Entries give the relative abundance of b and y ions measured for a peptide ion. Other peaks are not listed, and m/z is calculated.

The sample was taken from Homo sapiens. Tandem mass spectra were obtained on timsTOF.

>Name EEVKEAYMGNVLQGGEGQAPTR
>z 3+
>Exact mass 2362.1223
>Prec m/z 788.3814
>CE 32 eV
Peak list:
(259.092, 32) <b2>
(358.161, 53) <b3>
(373.219, 55) <y3>
(444.257, 44) <y4>
(500.744, 56) <y10 2+>
(519.234, 44) <b9 2+>
(557.286, 100) <y11 2+>
(572.315, 24) <y5>
(576.255, 90) <b10 2+>
(606.820, 27) <y12 2+>
(615.298, 55) <b5>
(625.790, 64) <b11 2+>
(629.337, 71) <y6>
(663.842, 49) <y13 2+>
(682.332, 37) <b12 2+>
(686.336, 41) <b6>
(692.352, 23) <y14 2+>
(746.361, 60) <b13 2+>
(757.873, 35) <y15 2+>
(758.379, 37) <y7>
(774.872, 45) <b14 2+>
(803.383, 17) <b15 2+>
(815.401, 24) <y8>
(839.404, 20) <y16 2+>
(849.399, 34) <b7>
(867.904, 22) <b16 2+>
(872.422, 86) <y9>
(896.415, 17) <b17 2+>
(960.444, 53) <b18 2+>
(980.439, 30) <b8>
(995.962, 57) <b19 2+>
(1000.481, 50) <y10>
(1003.492, 18) <y19 2+>
(1037.461, 29) <b9>
(1113.565, 60) <y11>
(1151.504, 26) <b10>
(1212.633, 11) <y12>
(1250.572, 16) <b11>
(1363.656, 20) <b12>
(1491.715, 20) <b13>
(1548.736, 23) <b14>

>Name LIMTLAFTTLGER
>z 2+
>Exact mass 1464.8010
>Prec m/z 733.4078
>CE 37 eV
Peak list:
(227.175, 46) <b2>
(304.162, 41) <y2>
(361.183, 17) <y3>
(459.264, 24) <b4>
(474.267, 40) <y4>
(572.348, 17) <b5>
(575.315, 30) <y5>
(643.385, 24) <b6>
(676.362, 51) <y6>
(790.453, 30) <b7>
(823.431, 66) <y7>
(894.468, 100) <y8>
(992.549, 18) <b9>
(1007.552, 36) <y9>
(1108.600, 17) <y10>
(1239.640, 76) <y11>

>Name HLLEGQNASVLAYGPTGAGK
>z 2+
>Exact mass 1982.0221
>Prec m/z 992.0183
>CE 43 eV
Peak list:
(364.234, 47) <b3>
(530.293, 100) <y6>
(587.315, 66) <y7>
(750.378, 92) <y8>
(821.415, 49) <y9>
(863.437, 82) <b8>
(1033.568, 71) <y11>
(1049.537, 58) <b10>

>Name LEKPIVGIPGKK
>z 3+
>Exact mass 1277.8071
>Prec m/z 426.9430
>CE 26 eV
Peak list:
(215.145, 32) <y4 2+>
(243.134, 38) <b2>
(275.208, 38) <y2>
(332.229, 31) <y3>
(349.732, 45) <y7 2+>
(371.229, 18) <b3>
(429.282, 100) <y4>
(468.282, 24) <b4>
(542.366, 11) <y5>
(581.366, 17) <b5>
(583.369, 37) <y11 2+>
(599.388, 9) <y6>
(680.434, 16) <b6>
(698.456, 9) <y7>
(737.456, 27) <b7>
(811.540, 25) <y8>
(850.540, 16) <b8>
(908.593, 14) <y9>